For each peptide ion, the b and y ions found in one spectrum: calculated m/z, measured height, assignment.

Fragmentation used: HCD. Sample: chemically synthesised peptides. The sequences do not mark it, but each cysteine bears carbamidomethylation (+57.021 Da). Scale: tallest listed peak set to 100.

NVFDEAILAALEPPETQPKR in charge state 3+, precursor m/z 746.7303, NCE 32
-----
* 175.12|5 <y1>
* 214.12|28 <b2>
* 361.19|6 <b3>
* 400.27|7 <y3>
* 428.24|5 <y7²⁺>
* 476.76|50 <y8²⁺>
* 528.33|1 <y4>
* 541.29|1 <y9²⁺>
* 605.26|2 <b5>
* 629.37|4 <y5>
* 633.35|2 <y11²⁺>
* 668.86|5 <y12²⁺>
* 676.29|4 <b6>
* 725.41|5 <y13²⁺>
* 758.42|2 <y6>
* 781.95|2 <y14²⁺>
* 789.38|4 <b7>
* 855.47|12 <y7>
* 881.99|1 <y16²⁺>
* 902.46|4 <b8>
* 939.50|3 <y17²⁺>
* 952.52|100 <y8>
* 973.50|2 <b9>
* 1013.04|8 <y18²⁺>
* 1044.54|3 <b10>
* 1081.56|18 <y9>
* 1194.65|12 <y10>
* 1265.68|12 <y11>
* 1336.72|10 <y12>
* 1449.81|5 <y13>
-----

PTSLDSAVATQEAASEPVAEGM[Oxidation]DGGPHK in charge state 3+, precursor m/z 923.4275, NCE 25
-----
* 147.11|8 <y1>
* 199.11|19 <b2>
* 286.14|11 <b3>
* 399.22|22 <b4>
* 495.27|16 <y5>
* 514.25|29 <b5>
* 601.28|42 <b6>
* 605.78|71 <y12²⁺>
* 610.29|8 <y6>
* 670.30|7 <y13²⁺>
* 672.32|36 <b7>
* 713.82|8 <y14²⁺>
* 771.39|53 <b8>
* 814.35|32 <y8>
* 842.43|27 <b9>
* 963.93|9 <y19²⁺>
* 999.45|12 <y20²⁺>
* 1071.53|9 <b11>
* 1113.50|11 <y11>
* 1200.57|11 <b12>
* 1210.55|100 <y12>
* 1285.59|13 <y26²⁺>
* 1426.63|11 <y14>
* 1558.72|10 <b16>
-----

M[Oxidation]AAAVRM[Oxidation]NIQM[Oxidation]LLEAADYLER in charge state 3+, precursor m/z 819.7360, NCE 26
-----
* 175.12|15 <y1>
* 219.08|13 <b2>
* 290.12|16 <b3>
* 304.16|7 <y2>
* 361.15|8 <b4>
* 417.25|6 <y3>
* 460.22|7 <b5>
* 559.78|37 <b10²⁺>
* 580.31|19 <y4>
* 633.29|97 <b11²⁺>
* 689.84|49 <b12²⁺>
* 695.34|18 <y5>
* 746.38|15 <b13²⁺>
* 766.37|37 <y6>
* 810.90|31 <b14²⁺>
* 837.41|60 <y7>
* 881.94|6 <b16²⁺>
* 966.45|100 <y8>
* 990.49|26 <b9>
* 999.49|12 <y16²⁺>
* 1049.03|13 <y17²⁺>
* 1079.54|52 <y9>
* 1084.55|13 <y18²⁺>
* 1118.54|19 <b10>
* 1120.06|15 <y19²⁺>
* 1155.58|7 <y20²⁺>
* 1192.62|21 <y10>
* 1339.66|16 <y11>
* 1467.71|7 <y12>
-----

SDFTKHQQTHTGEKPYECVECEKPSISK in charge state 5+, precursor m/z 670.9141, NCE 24
-----
* 147.11|4 <y1>
* 203.07|4 <b2>
* 234.14|3 <y2>
* 266.16|1 <y5²⁺>
* 350.13|2 <b3>
* 422.70|1 <b7²⁺>
* 451.18|3 <b4>
* 474.74|3 <y8²⁺>
* 531.31|10 <y5>
* 537.25|1 <b9²⁺>
* 539.27|2 <y9²⁺>
* 542.59|3 <b14³⁺>
* 575.93|9 <y14³⁺>
* 605.78|4 <b10²⁺>
* 629.30|3 <b16³⁺>
* 656.31|5 <b11²⁺>
* 668.82|3 <y11²⁺>
* 672.31|100 <b17³⁺>
* 714.33|3 <y18³⁺>
* 733.34|2 <y12²⁺>
* 749.34|3 <b13²⁺>
* 813.39|5 <b14²⁺>
* 814.87|2 <y13²⁺>
* 863.39|4 <y14²⁺>
* 898.05|2 <b22³⁺>
-----

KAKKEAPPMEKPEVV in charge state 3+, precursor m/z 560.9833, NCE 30
-----
* 118.09|26 <y1>
* 217.15|12 <y2>
* 328.71|11 <b6²⁺>
* 377.23|100 <b7²⁺>
* 425.76|25 <b8²⁺>
* 443.25|15 <y4>
* 491.28|19 <b9²⁺>
* 513.27|91 <y9²⁺>
* 555.80|13 <b10²⁺>
* 619.85|14 <b11²⁺>
* 656.41|62 <b6>
* 700.39|15 <y6>
* 732.90|21 <b13²⁺>
* 776.92|24 <y14²⁺>
* 782.43|30 <b14²⁺>
* 928.48|68 <y8>
* 1025.53|12 <y9>
-----

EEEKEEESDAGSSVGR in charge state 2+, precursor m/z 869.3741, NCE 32
-----
* 175.12|10 <y1>
* 232.14|21 <y2>
* 259.09|22 <b2>
* 331.21|9 <y3>
* 388.14|14 <b3>
* 418.24|14 <y4>
* 505.27|9 <y5>
* 516.23|13 <b4>
* 562.29|28 <y6>
* 633.33|77 <y7>
* 645.27|23 <b5>
* 675.81|64 <y13²⁺>
* 740.33|49 <y14²⁺>
* 748.36|25 <y8>
* 774.32|15 <b6>
* 804.85|14 <y15²⁺>
* 835.39|75 <y9>
* 903.36|7 <b7>
* 964.43|60 <y10>
* 990.39|2 <b8>
* 1093.48|97 <y11>
* 1105.42|9 <b9>
* 1222.52|100 <y12>
* 1350.61|14 <y13>
* 1479.66|5 <y14>
* 1506.61|3 <b14>
-----

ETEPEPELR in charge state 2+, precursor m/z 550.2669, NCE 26
-----
* 175.12|4 <y1>
* 231.10|7 <b2>
* 257.65|2 <y4²⁺>
* 288.20|6 <y2>
* 322.17|1 <y5²⁺>
* 360.14|7 <b3>
* 370.70|74 <y6²⁺>
* 417.25|2 <y3>
* 435.22|3 <y7²⁺>
* 485.75|1 <y8²⁺>
* 514.30|59 <y4>
* 586.24|1 <b5>
* 643.34|7 <y5>
* 740.39|100 <y6>
* 812.33|1 <b7>
* 869.44|12 <y7>
* 970.48|1 <y8>
-----

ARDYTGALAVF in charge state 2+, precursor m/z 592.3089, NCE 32
-----
* 166.09|16 <y1>
* 228.15|1 <b2>
* 265.15|13 <y2>
* 343.17|1 <b3>
* 368.17|11 <b7²⁺>
* 424.72|8 <b8²⁺>
* 460.24|3 <b9²⁺>
* 607.28|1 <b5>
* 664.30|4 <b6>
* 735.34|56 <b7>
* 848.43|45 <b8>
* 919.46|100 <b9>
* 1018.53|11 <b10>
-----

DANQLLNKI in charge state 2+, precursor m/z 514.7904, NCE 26
-----
* 132.10|51 <y1>
* 187.07|78 <b2>
* 260.20|59 <y2>
* 301.11|21 <b3>
* 374.24|83 <y3>
* 421.76|32 <y7²⁺>
* 429.17|52 <b4>
* 449.24|15 <b8²⁺>
* 487.32|100 <y4>
* 542.26|68 <b5>
* 600.41|85 <y5>
* 655.34|49 <b6>
* 728.47|48 <y6>
* 769.38|28 <b7>
* 842.51|83 <y7>
* 897.48|22 <b8>
-----